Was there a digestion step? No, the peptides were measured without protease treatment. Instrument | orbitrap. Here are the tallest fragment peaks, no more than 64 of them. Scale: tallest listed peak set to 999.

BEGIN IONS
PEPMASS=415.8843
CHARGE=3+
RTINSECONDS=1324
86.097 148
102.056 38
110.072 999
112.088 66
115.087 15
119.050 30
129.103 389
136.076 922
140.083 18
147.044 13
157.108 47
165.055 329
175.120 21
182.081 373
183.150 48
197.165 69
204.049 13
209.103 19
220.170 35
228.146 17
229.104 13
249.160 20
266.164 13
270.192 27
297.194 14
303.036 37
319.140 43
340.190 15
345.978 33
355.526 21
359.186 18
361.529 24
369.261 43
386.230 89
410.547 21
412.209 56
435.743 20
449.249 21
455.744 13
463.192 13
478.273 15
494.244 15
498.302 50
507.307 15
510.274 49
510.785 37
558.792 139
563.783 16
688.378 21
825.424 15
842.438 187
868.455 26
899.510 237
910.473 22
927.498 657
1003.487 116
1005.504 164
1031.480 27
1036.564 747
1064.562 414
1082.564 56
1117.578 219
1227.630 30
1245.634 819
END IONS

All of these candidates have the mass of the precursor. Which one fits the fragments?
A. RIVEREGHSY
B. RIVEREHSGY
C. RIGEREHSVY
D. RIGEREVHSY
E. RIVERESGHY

E, which is RIVERESGHY. b and y ions that find a matching peak: 6 for A, 6 for B, 3 for C, 3 for D and 9 for E.

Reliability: 99%
Peak annotations:
  86.097 immonium L/I
  102.056 immonium E
  110.072 immonium H
  112.088 immonium R-NH3
  136.076 immonium Y
  182.081 y1
  270.192 b2
  319.140 y2
  369.261 b3
  435.743 b7++
  455.744 b8-NH3++
  463.192 y4
  498.302 b4
  899.510 a8
  910.473 b8-NH3
  927.498 b8
  1036.564 a9
  1064.562 b9
  1245.634 precursor